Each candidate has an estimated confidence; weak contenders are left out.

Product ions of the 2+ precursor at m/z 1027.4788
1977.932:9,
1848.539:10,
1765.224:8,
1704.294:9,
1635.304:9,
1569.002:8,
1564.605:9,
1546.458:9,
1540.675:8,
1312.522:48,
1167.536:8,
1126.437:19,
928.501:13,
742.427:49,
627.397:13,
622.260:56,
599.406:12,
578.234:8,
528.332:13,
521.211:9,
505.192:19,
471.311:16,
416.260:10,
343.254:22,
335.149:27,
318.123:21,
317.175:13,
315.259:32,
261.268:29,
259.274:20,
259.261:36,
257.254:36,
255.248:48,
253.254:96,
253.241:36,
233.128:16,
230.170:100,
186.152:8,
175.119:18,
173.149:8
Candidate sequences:
1. (tmt)-IQGVDWPYEDTGEC(cam)R | 0.99
Monoisotopic mass: 2052.9414 Da
Precursor error: +0.8 ppm
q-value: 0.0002
Taxon: Mytilus galloprovincialis
Observed mass: 2052.943 Da
Residues whose order the peaks leave open: P7-D10, G12-E13
Ion assignments:
175.12 y1
335.15 y2
521.21 y4
622.26 y5
1126.44 y9
1312.52 y10
343.25 b1
471.31 b2
528.33 b3
627.40 b4
742.43 b5
928.50 b6
318.12 y2-NH3
315.26 a1
599.41 a4
505.19 internal-PYED
230.17 intact tag

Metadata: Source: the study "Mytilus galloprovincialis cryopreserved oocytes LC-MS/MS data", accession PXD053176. Sample source (organism): Mytilus galloprovincialis. Sample conditions: material: oocytes; multiplexed conditions: seawater control, DMSO 1.5 M, ethylene glycol 1.5 M, each cryoprotectant with flash freezing or monitored slow freezing; fraction: 3. Enzymatic digestion was performed using trypsin. For these measurements the instrument was LTQ Orbitrap Elite.